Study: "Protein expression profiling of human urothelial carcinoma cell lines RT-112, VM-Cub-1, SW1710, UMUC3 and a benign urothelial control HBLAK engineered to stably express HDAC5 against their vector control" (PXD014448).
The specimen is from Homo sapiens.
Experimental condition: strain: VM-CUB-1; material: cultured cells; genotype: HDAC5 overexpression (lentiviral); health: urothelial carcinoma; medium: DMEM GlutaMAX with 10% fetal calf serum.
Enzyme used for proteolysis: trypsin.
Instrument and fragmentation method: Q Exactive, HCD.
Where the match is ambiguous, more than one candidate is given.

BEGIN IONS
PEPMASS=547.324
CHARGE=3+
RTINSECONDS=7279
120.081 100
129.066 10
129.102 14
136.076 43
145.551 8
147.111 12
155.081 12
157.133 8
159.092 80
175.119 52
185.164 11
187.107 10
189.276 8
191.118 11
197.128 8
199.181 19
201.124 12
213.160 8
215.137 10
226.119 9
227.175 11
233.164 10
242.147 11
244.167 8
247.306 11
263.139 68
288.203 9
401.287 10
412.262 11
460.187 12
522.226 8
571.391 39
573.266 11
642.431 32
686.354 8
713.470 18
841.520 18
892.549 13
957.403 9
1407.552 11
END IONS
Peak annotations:
175.119 → y1
288.203 → y2
401.287 → y3
571.391 → y5
642.431 → y6
713.470 → y7
841.520 → y8
227.175 → b2
573.266 → b5
686.354 → b6
199.181 → a2
460.187 → int. LGC[+57.0215]E
Best hit: ILGC[+57.0215]ELIQAAGILLR (prob. 0.99)
Modifications: carbamidomethylation on C4 | Theoretical neutral mass: 1638.9491 Da | Share of listed intensity explained: 31% | Species: Homo sapiens | Neutral mass: 1638.950 Da